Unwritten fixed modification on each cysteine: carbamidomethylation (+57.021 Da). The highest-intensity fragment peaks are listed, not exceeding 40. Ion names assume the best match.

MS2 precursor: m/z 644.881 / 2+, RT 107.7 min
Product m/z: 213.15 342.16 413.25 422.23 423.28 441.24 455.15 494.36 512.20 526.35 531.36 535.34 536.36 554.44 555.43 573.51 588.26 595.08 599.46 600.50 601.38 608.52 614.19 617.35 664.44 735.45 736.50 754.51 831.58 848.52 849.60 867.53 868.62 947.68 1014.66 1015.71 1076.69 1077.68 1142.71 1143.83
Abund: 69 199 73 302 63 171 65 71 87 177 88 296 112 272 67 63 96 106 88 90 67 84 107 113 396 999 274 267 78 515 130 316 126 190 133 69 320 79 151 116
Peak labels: y3 +FQK (422.23), y4 +I (535.34), y5 +E (664.44), y6 +A (735.45), y7 +L (848.52), y8 +V (947.68), y9 +E (1076.69), b2 +VL (213.15), b3 +E (342.16), b4 +V (441.24), b5 +L (554.44), b7 +AE (754.51), b8 +I (867.53), b9 +F (1014.66), b10 +Q (1142.71), y7-NH3 (831.58), a4 (413.25), b5 13C (555.43), b8 13C (868.62), b9 13C (1015.71), y9 13C (1077.68), b10 13C (1143.83)
Putative peptide: VLEVLAEIFQK
Confidence: 99%
Could also be: nothing close
Molecular formula: C61H101N13O17; Theoretical neutral mass: 1287.7438 Da; Backbone bonds with an ion: 9 of 10; From protein: RAP domain-containing protein (mhp067, Q601Y4)

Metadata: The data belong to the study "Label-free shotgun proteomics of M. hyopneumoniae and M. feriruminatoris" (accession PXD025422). Organisms in this study: Mesomycoplasma hyopneumoniae 232 and Mycoplasma feriruminatoris. Whole-proteome label-free shotgun comparison of a slow-growing mycoplasma (M. hyopneumoniae) and a fast-growing one (M. feriruminatoris) to study proteome features linked to growth rate. Cells of each species were grown in their own medium, lysed with urea or SDS buffer, with two biological replicates per condition and species. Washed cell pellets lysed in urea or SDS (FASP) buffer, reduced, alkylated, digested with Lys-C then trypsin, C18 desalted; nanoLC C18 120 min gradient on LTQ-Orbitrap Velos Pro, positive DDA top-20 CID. Experimental condition: strain: 232; material: cells; medium: Hayflick medium without glucose with 0.5% sodium pyruvate; time: 48 h growth. Cleaved with trypsin. Tandem mass spectra were obtained on LTQ Orbitrap Velos by means of CID fragmentation. Fragments were measured at unit resolution, so match them within 0.5 m/z.